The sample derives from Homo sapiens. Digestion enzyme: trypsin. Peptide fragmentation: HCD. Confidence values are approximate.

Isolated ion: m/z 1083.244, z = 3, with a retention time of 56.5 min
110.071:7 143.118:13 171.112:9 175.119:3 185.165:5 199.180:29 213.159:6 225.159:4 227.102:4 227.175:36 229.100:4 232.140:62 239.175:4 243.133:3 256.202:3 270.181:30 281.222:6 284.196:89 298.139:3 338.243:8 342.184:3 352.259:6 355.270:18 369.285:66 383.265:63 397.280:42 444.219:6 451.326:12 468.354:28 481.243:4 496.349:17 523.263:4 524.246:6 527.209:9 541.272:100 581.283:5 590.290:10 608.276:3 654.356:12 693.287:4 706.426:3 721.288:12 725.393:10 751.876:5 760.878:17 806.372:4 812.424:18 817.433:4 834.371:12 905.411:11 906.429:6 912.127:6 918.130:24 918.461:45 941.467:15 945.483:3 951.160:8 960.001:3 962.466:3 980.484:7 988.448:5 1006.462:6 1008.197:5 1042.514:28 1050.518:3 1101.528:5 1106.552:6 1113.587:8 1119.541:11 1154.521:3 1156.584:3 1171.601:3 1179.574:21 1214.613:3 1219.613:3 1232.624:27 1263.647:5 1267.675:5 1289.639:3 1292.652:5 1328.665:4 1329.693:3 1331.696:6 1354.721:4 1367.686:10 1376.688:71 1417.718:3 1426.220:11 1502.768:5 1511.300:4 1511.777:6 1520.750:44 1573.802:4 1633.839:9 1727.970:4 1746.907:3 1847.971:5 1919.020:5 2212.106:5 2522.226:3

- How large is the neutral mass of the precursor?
  Taking the proton mass 1.00728 off the m/z and then multiplying by 3 gives 3246.710 Da.

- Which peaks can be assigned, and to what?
  y1: 175.119
y2: 232.140
y4: 444.219
y5: 541.272
y6: 654.356
y7: 725.393
y8: 812.424
y9: 941.467
y10: 1042.514
y11: 1179.574
y11²⁺: 590.290
y12: 1292.652
y14: 1520.750
y14²⁺: 760.878
y15: 1633.839
y16: 1746.907
y17: 1847.971
y18²⁺: 960.001
y21²⁺: 1113.587
y24²⁺: 1263.647
y26²⁺: 1376.688
y27²⁺: 1426.220
b2: 227.175
b3: 284.196
b4: 397.280
b5: 496.349
b17: 1727.970
y5-H2O: 523.263
y5-NH3: 524.246
y11-H2O²⁺: 581.283
y14-H2O²⁺: 751.876
y23-NH3²⁺: 1219.613
y26-H2O²⁺: 1367.686
y27-NH3²⁺: 1417.718
a2: 199.180
a3: 256.202
a4: 369.285
a5: 468.354
int. LG-CO: 143.118
int. LG: 171.112
int. IV-CO: 185.165
int. IV: 213.159
int. PE: 227.102
int. PM: 229.100
int. GIV: 270.181
int. PEA: 298.139
int. LPM: 342.184
int. LGIV: 383.265
int. LHTE: 481.243
int. PEAND: 527.209
imm(H): 110.071

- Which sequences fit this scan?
  #1 LLGIVPEANDGHLATLLPMLHTESALPPDGR (confidence 99%)